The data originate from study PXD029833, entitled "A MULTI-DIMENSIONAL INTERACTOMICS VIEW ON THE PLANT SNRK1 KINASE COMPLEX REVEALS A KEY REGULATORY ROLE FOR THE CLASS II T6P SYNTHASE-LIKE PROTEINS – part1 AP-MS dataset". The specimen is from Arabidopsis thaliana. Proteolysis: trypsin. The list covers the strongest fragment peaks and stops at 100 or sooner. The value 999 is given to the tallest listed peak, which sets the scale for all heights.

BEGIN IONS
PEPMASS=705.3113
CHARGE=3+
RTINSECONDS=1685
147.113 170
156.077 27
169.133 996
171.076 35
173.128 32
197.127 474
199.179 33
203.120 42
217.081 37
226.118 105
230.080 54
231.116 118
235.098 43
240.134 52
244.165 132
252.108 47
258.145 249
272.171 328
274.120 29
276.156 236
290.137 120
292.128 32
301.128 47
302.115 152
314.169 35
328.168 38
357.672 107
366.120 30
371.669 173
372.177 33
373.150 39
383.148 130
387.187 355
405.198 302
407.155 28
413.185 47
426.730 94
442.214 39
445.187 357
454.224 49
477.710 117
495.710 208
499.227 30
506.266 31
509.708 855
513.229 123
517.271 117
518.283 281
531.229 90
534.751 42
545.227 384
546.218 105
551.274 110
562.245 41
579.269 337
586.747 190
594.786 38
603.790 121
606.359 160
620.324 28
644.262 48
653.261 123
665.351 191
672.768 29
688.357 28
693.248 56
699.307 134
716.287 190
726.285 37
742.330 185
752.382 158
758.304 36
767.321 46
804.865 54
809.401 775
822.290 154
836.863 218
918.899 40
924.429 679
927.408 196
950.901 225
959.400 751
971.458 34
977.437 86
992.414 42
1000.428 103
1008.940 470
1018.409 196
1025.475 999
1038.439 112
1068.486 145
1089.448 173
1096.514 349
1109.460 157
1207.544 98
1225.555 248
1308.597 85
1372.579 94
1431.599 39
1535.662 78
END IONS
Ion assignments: 147.113 y1 +K; 276.156 y2 +E; 405.198 y3 +E; 518.283 y4 +I; 665.351 y5 +F; 752.382 y6 +S; 809.401 y7 +G; 924.429 y8 +D; 1025.475 y9 +T; 1096.514 y10 +A; 1225.555 y11 +E; 1372.579 y12 +M(ox); 1535.662 y13 +Y; 836.863 y14^2 +H; 959.400 y16^2 +MN; 1008.940 y17^2 +V; 197.127 b2 +PV; 328.168 b3 +M; 442.214 b4 +N; 579.269 b5 +H; 290.137 b5^2; 742.330 b6 +Y; 371.669 b6^2; 445.187 b7^2 +M(ox); 1018.409 b8 +E; 509.708 b8^2; 1089.448 b9 +A; 545.227 b9^2; 653.261 b11^2 +TD; 258.145 y2-H2O; 387.187 y3-H2O; 1207.544 y11-H2O; 1308.597 y12-CH4SO; 804.865 y14-CH4SO^2; 927.408 y16-CH4SO^2; 1000.428 y17-NH3^2; 562.245 b5-NH3; 586.747 b10-H2O^2; 644.262 b11-H2O^2; 672.768 b12-H2O^2; 716.287 b13-H2O^2; 169.133 a2; 551.274 a5; 699.307 parent-H2O^3; 203.120 int(VM-CO); 217.081 int(TD); 231.116 int(VM); 252.108 int(NH); 274.120 int(GSF-H2O); 292.128 int(GSF); 301.128 int(HY); 372.177 int(IEE); 383.148 int(MNH); 407.155 int(DGSF)
Proposed sequence: PVMNHYM(ox)EATDGSFIEEK
Assignment confidence: firm
Monoisotopic mass: 2112.9132 Da
Mass error: -0.6 ppm
Matched intensity: 77%
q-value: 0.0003
Order not fixed by the main ion series: none